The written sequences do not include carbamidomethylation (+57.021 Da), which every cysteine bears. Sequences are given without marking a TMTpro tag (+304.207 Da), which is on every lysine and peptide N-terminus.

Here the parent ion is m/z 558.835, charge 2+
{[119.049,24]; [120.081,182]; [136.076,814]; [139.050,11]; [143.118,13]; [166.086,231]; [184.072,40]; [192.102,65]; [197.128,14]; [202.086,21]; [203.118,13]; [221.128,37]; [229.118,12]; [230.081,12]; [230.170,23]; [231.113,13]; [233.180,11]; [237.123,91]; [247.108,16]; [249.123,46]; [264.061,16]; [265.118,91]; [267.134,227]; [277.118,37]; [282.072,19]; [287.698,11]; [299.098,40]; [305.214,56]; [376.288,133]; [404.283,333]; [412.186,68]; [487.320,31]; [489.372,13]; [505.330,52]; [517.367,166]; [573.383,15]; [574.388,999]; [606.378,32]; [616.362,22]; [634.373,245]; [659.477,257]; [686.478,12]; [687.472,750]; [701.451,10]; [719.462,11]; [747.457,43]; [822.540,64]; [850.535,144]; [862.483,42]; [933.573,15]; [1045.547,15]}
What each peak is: y1 at 166.086, y2 at 267.134, b1 at 404.283, b2 at 517.367, b3 at 574.388, b4 at 687.472, b5 at 850.535, y2-H2O at 249.123, y3-H2O at 412.186, b6-H2O at 933.573, a1 at 376.288, a2 at 489.372, a4 at 659.477, a5 at 822.540, YT-CO internal at 237.123, YT-H2O internal at 247.108, YT internal at 265.118, imm F at 120.081, imm Y at 136.076, cleaved tag at 305.214
Putative peptide: VLGIYTF (high, 99%)
Cleavages seen: 6 of 6; Source protein: E3 ubiquitin-protein ligase UBR4 (Ubr4, Q2TL32); Protein positions: 4863-4869; Taxon: Rattus norvegicus; Neutral mass: 1115.655 Da; Cleavage: one end was not made by the enzyme; Residues the ladder does not order: none

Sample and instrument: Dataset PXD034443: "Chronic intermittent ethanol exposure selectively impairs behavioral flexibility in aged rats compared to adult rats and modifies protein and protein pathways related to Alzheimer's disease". Source species: Rattus norvegicus. Sample details: material: hippocampus; time: young adult (8 weeks old at start); tmt mix: ethanol gavage and water gavage rats; fraction: 18. The digestion used trypsin. MS/MS acquired on Q Exactive HF.